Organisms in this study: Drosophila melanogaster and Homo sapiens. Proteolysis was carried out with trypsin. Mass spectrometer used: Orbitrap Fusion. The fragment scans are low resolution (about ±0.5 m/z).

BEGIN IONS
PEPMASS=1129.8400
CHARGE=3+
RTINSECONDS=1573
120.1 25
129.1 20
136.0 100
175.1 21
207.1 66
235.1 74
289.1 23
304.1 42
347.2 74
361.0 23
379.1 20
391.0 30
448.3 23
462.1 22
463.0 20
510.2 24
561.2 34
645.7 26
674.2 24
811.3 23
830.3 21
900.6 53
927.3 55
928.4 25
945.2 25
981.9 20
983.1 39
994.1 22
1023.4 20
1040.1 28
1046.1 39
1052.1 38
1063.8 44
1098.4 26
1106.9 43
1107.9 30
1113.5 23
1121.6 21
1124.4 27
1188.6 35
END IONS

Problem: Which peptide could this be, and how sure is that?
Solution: YASSFGTGIQYSYYHEEDETTFHLVDTAR (99%)

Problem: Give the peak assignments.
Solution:
m/z 175.1: y1
m/z 347.2: y3
m/z 462.1: y4
m/z 561.2: y5
m/z 674.2: y6
m/z 811.3: y7
m/z 900.6: y15^2
m/z 981.9: y16^2
m/z 1063.8: y17^2
m/z 1106.9: y18^2
m/z 1188.6: y19^2
m/z 994.1: y25^3
m/z 1052.1: y27^3
m/z 235.1: b2
m/z 304.1: b3-H2O
m/z 391.0: b4-H2O
m/z 207.1: a2
m/z 1098.4: y18-NH3^2 or y18-H2O^2
m/z 120.1: Imm-F
m/z 136.0: Imm-Y